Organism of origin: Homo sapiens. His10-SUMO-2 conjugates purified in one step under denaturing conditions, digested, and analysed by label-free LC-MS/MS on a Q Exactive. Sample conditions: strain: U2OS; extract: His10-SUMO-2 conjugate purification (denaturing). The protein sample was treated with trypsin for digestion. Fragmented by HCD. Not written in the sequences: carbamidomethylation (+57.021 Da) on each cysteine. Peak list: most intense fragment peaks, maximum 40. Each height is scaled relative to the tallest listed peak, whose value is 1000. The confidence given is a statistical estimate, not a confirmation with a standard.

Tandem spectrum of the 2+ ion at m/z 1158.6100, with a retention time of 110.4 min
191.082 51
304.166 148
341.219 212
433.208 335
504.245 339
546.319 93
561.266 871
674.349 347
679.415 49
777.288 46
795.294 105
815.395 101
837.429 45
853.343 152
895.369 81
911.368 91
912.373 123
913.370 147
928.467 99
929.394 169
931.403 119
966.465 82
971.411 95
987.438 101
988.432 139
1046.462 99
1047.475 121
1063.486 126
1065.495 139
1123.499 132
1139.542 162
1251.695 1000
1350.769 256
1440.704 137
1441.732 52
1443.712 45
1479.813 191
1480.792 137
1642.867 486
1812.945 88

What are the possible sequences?
(+43.01)-FLEAGIYEVPIIITDSGNPPK - firm

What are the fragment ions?
ion	m/z
y12	1251.695
b5	561.266
y15	1642.867
b6	674.349
b4	504.245
b3	433.208
y13	1350.769
y3	341.219
y14	1479.813
b2	304.166
y8	815.395
y9	928.467
b8	966.465
b1	191.082

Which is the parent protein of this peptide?
Cadherin-2 (CDH2, P19022), residues 670 to 690.

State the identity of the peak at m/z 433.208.
That's b3 at m/z 433.208, in other words the first 3 residues (FLE), charge 1+.

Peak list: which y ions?
y3, y8, y9, y12, y13, y14 and y15.